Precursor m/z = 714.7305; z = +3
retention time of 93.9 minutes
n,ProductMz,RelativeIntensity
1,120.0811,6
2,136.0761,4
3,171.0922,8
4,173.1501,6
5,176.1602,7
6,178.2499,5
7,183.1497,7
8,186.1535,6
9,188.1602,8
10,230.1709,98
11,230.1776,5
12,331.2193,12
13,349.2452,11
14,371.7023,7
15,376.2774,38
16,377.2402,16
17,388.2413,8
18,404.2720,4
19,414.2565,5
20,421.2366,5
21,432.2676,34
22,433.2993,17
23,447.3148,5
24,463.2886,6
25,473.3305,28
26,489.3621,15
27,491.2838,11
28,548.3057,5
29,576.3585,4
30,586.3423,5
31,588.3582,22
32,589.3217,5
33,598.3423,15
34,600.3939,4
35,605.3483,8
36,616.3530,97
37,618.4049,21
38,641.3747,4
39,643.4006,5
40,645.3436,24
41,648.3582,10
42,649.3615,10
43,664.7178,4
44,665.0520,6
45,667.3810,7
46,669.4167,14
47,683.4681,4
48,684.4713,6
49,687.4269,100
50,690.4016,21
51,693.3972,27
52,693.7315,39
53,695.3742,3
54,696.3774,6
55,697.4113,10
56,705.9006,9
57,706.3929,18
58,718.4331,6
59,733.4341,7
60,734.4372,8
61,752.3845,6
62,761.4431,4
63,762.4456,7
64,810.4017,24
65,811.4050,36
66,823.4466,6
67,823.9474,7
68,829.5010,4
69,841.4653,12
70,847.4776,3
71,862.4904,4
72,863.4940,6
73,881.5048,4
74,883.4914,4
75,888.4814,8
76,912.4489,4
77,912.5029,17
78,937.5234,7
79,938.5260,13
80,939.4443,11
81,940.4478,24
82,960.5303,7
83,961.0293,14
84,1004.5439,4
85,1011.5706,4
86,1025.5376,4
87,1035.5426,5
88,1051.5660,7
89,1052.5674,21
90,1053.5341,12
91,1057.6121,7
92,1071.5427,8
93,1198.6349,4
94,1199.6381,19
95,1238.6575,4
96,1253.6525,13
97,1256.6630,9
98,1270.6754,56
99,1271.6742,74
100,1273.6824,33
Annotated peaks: 376.2774 is y1, 433.2993 is y2, 605.3483 is y4, 718.4331 is y5, 847.4776 is y6, 1057.6121 is y8, 883.4914 is y13++, 648.3582 is b8++, 589.3217 is b3-CH4SO, 752.3845 is b4-CH4SO, 693.3972 is p-CH4SO+++, 120.0811 is imm. F, 136.0761 is imm. Y, 230.1709 is cleaved tag, 693.7315 is p-CH4SO+++ isotope
Peptide matches:
#1 [TMT6plex]-M[Oxidation]EFYIRPIEIGDGK[TMT6plex] | probable
Modifications: a TMT 6/10/11-plex tag on the N-terminus, oxidation on M1 and a TMT 6/10/11-plex tag on K14; Calculated monoisotopic mass: 2141.1597 Da; Mass error: +4.7 ppm; Intensity explained: 19%; Cleavages seen: 7 of 13; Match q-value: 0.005

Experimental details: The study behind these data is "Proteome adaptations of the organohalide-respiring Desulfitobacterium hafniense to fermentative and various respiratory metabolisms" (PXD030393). The sample was prepared from Desulfitobacterium hafniense DCB-2. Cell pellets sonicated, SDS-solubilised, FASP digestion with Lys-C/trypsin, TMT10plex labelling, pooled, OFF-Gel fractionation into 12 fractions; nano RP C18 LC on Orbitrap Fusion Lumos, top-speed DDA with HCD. Experimental condition: strain: DCB-2; material: cells; extract: OFF-Gel peptide fraction; fraction: 02. The proteins were cleaved with trypsin. Mass spectrometer Orbitrap Fusion Lumos, fragmentation HCD.